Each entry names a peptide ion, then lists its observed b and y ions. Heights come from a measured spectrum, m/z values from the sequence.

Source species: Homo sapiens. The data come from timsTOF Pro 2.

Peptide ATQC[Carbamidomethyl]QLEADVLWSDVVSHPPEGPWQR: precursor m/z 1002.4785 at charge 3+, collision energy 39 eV
461.181	687	b(4)+
586.310	369	y(4)+
589.240	812	b(5)+
643.331	119	y(5)+
694.857	204	y(12)++
702.324	959	b(6)+
772.374	431	y(6)+
795.887	420	y(14)++
831.367	874	b(7)+
869.426	596	y(7)+
888.926	874	y(15)++
902.404	125	b(8)+
945.468	494	y(16)++
966.479	715	y(8)+
995.003	488	y(17)++
1020.478	454	b(18)++
1052.516	818	y(18)++
1088.035	766	y(19)++
1103.538	119	y(9)+
1116.499	414	b(10)+
1117.531	517	b(20)++
1152.556	465	y(20)++
1190.570	999	y(10)+
1209.098	937	y(21)++
1229.583	414	b(11)+
1273.127	607	y(22)++
1353.142	454	y(23)++
1388.707	153	y(12)+
1415.662	346	b(12)+
1417.172	613	y(24)++

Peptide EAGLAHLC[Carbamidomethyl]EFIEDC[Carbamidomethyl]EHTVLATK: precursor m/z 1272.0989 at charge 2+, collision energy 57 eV
432.282	999	y(4)+
579.289	444	b(6)+
692.373	925	b(7)+
981.446	768	b(9)+
1058.530	379	y(9)+
1173.557	916	y(10)+

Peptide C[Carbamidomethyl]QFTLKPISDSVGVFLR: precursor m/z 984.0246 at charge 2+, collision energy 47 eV
289.096	999	b(2)+
436.165	160	b(3)+
537.213	495	b(4)+
650.297	722	b(5)+
777.462	823	y(7)+
778.392	386	b(6)+
988.528	604	b(8)+
1189.658	839	y(11)+
1531.884	369	y(14)+

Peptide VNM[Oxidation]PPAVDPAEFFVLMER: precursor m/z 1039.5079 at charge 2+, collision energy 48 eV
361.154	999	b(3)+
458.207	364	b(4)+
548.286	552	y(4)+
725.365	761	b(7)+
1070.534	265	y(8)+
1238.624	226	y(10)+
1353.651	353	y(11)+
1452.719	270	y(12)+

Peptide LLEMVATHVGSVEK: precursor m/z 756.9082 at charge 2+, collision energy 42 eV
227.175	360	b(2)+
276.155	493	y(2)+
356.218	443	b(3)+
375.224	330	y(3)+
462.256	456	y(4)+
487.258	410	b(4)+
519.277	878	y(5)+
586.327	347	b(5)+
618.346	468	y(6)+
657.364	761	b(6)+
755.405	527	y(7)+
758.412	501	b(7)+
856.452	631	y(8)+
895.471	184	b(8)+
927.489	999	y(9)+
994.539	242	b(9)+
1026.558	652	y(10)+
1138.593	414	b(11)+
1157.598	360	y(11)+
1237.661	339	b(12)+
1286.641	242	y(12)+
1399.725	247	y(13)+

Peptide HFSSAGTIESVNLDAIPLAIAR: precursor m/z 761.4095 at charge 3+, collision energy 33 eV
401.198	955	b(8)++
509.235	821	b(10)++
543.361	516	y(5)+
587.257	465	b(6)+
615.791	999	b(12)++
640.414	318	y(6)+
821.907	229	b(16)++
939.562	439	y(9)+
1116.532	337	b(11)+
1352.790	439	y(13)+

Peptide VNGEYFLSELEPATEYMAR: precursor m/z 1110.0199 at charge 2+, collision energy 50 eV
271.140	897	b(3)+
400.183	971	b(4)+
540.260	83	y(4)+
563.246	934	b(5)+
669.302	999	y(5)+
938.440	897	y(8)+
1039.473	555	b(9)+
1067.483	527	y(9)+
1180.567	379	y(10)+
1309.609	305	y(11)+
1396.641	426	y(12)+